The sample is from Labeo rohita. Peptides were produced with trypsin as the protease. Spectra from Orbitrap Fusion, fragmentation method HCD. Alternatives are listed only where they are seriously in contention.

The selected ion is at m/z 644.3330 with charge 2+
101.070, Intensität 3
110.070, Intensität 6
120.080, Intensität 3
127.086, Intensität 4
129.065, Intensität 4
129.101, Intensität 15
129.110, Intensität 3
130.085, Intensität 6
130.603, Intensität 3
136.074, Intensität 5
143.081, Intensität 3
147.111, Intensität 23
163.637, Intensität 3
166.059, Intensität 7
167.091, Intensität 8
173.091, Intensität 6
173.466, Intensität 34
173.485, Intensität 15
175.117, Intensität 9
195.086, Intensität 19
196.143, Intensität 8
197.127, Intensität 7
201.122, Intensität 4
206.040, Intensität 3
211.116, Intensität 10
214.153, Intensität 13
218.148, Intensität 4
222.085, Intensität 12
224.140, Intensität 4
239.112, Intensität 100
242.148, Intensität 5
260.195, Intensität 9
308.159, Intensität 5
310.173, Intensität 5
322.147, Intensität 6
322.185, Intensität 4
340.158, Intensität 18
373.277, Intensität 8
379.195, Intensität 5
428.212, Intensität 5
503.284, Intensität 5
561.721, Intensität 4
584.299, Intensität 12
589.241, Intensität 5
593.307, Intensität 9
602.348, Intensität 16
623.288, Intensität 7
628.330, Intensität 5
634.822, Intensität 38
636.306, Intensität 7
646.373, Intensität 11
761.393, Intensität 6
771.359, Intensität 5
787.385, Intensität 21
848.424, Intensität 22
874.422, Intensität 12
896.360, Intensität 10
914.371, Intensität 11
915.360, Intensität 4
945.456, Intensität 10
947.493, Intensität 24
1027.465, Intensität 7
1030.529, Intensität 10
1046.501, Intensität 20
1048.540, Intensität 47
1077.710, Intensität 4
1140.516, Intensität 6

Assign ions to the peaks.
147.111 → y1 +K
260.195 → y2 +L
787.385 → y7
874.422 → y8 +S
945.456 → y9 +A
1046.501 → y10 +T
242.148 → b2 +QI
129.101 → y1-H2O
130.085 → y1-NH3
224.140 → b2-H2O
101.070 → a1
214.153 → a2

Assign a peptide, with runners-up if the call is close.
1) QITASPSNDNLK (90%)
Likely also present: THTVSDGSELIK, charge 2, m/z 643.83; its peaks: b2 239.112, b3 340.158, y3 373.277, y6 646.373, y7 761.393, y8 848.424, b9 914.371, y9 947.493, b10 1027.465, y10 1048.540